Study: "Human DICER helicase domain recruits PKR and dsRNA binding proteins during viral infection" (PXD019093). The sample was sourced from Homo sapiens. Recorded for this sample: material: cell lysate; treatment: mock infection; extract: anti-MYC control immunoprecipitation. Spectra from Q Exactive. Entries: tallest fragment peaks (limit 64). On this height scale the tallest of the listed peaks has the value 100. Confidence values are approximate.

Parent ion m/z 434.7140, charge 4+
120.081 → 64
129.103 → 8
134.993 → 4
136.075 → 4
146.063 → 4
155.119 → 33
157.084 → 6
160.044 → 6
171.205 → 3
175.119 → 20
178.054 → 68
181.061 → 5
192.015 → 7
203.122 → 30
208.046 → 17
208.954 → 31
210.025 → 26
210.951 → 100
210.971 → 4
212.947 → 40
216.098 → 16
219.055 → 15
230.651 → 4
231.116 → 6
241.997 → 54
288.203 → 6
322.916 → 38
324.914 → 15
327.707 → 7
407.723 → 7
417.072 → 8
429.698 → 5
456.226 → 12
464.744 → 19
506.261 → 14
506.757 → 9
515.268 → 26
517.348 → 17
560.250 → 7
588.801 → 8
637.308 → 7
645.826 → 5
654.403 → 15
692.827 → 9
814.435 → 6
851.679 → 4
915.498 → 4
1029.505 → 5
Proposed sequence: VMSQNFTNC[Carbamidomethyl]HTKIR, 0.99
Modified residues: carbamidomethylation on C9; Bond coverage: 10 of 13; Protein match: Ras GTPase-activating protein-binding protein 1 (G3BP1, Q13283); Residues: 65-78; Taxon: Homo sapiens
Matched peaks: 175.12 y1+ | 288.20 y2+ | 517.35 y4+ | 654.40 y5+ | 327.71 y5++ | 814.44 y6+ | 407.72 y6++ | 464.74 y7++ | 515.27 y8++ | 588.80 y9++ | 645.83 y10++ | 231.12 b2+ | 560.25 b5+ | 456.23 y7-NH3++ | 506.26 y8-H2O++ | 506.76 y8-NH3++ | 637.31 y10-NH3++ | 203.12 a2+ | 120.08 immonium F